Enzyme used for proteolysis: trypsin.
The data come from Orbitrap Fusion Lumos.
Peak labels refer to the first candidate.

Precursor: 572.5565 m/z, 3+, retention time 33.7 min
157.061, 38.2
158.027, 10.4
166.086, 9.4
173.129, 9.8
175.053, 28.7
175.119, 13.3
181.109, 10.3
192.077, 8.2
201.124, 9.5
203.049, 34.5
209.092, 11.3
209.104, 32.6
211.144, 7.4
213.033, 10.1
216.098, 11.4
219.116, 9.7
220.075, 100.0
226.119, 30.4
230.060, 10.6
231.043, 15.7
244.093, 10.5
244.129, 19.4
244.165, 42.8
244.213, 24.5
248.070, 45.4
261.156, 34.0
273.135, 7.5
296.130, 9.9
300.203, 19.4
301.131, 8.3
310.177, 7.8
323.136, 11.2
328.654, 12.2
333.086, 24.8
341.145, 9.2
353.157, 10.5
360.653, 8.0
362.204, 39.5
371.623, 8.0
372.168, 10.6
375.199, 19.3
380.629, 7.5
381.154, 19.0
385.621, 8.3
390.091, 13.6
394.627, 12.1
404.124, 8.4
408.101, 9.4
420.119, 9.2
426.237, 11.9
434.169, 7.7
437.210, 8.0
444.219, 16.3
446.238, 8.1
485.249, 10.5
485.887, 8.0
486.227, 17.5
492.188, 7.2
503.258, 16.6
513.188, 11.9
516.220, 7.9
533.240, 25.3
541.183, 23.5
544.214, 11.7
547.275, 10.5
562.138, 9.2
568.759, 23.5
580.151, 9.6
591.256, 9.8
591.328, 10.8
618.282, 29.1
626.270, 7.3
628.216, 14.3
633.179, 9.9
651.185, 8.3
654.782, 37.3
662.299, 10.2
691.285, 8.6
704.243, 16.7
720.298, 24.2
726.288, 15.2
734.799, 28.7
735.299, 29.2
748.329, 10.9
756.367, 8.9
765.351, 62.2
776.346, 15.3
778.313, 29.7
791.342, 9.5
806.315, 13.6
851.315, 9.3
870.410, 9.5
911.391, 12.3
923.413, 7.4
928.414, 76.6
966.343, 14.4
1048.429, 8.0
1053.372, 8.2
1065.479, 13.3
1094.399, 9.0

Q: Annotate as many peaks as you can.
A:
y2 261.156
y3 375.199
y4 503.258
y5 618.282
y6 765.351
y7 928.414
y8 1065.479
y8 2+ 533.240
y9 2+ 568.759
y10 2+ 626.270
y11 2+ 654.782
y12 2+ 734.799
y13 2+ 778.313
b2 248.070
b3 408.101
b5 580.151
b6 651.185
b7 2+ 394.627
y2-NH3 244.129
y4-H2O 485.249
y4-NH3 486.227
y5-NH3 2+ 301.131
y6-NH3 748.329
y7-NH3 911.391
y12-NH3 2+ 726.288
b2-H2O 230.060
b3-H2O 390.091
b5-H2O 562.138
b6-H2O 633.179
b7-H2O 2+ 385.621
a2 220.075
int AH-CO 181.109
int AH 209.104
int DQ-CO 216.098
int DQ 244.093
int C(cam)GD 333.086
int AHY 372.168
int GDAH 381.154
int C(cam)GDA 404.124
int SC(cam)GD 420.119
y12 2+ isotope 735.299

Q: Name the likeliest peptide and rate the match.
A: C(cam)SC(cam)GDAHYFDQNNK
Match confidence: 99%
Another precursor seems to contribute: RSEAM(ox)EAFNNGEVDK (3+, m/z 571.59): b4 444.219, y5 547.275, b5 591.256, b6 720.298